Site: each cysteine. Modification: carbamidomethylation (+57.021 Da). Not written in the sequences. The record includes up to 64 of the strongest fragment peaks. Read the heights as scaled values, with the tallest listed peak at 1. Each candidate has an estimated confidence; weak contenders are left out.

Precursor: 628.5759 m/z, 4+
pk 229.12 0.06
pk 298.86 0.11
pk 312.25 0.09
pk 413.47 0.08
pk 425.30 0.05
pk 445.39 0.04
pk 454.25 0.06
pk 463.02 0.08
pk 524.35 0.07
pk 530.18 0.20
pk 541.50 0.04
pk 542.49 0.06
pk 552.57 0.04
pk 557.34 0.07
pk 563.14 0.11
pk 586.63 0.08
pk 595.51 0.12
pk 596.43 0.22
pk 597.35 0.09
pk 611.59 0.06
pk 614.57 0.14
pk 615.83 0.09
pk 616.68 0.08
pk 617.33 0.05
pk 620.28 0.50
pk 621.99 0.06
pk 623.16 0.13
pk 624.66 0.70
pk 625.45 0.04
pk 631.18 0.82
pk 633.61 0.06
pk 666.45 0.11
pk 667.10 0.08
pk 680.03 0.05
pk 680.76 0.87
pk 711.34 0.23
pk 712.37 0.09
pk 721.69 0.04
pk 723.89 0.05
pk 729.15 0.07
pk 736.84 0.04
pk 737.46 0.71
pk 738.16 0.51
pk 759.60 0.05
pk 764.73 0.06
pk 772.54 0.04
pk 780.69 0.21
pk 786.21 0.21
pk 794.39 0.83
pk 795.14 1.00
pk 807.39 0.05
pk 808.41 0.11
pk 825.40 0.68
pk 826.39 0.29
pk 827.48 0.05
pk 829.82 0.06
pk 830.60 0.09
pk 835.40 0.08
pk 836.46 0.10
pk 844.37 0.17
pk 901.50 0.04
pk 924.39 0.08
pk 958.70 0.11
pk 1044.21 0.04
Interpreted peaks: 312.25 = y2 +HR | 425.30 = y3 +L | 596.43 = y5 +GN | 298.86 = y5 2+ | 711.34 = y6 +D | 825.40 = y7 +N | 413.47 = y7 2+ | 924.39 = y8 +V | 595.51 = b10 2+ | 631.18 = b11 2+ +A | 680.76 = b12 2+ +V | 737.46 = b13 2+ +N | 794.39 = b14 2+ +N | 530.18 = b14 3+ | 844.37 = b15 2+ +V | 563.14 = b15 3+ | 958.70 = b17 2+ +ND | 807.39 = y7-H2O | 808.41 = y7-NH3 | 597.35 = y5 M+1 | 712.37 = y6 M+1
Possible identities:
1) RSYTPVREISAVNNVNDGNLHR, 99%
Mods: none; Elemental formula: C105H171N37O35; Bond coverage: 10 of 21; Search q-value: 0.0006; Protein: Uncharacterized protein (CELE_ZK1058.9, C9IY21); Location: 136-157; Neutral mass: 2510.274 Da

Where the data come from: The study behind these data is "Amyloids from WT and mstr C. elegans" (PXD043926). The sample was sourced from Caenorhabditis elegans. Sample details: strain: N2; genotype: wild type; material: whole worms; time: young adult; extract: amyloid enrichment (water-recovered, NaCl-precipitated insoluble fraction). Digestion was done with trypsin. The peptide ions were fragmented by HCD; the mass spectrometer was Orbitrap Fusion Lumos. Fragments were measured at unit resolution, so match them within 0.5 m/z.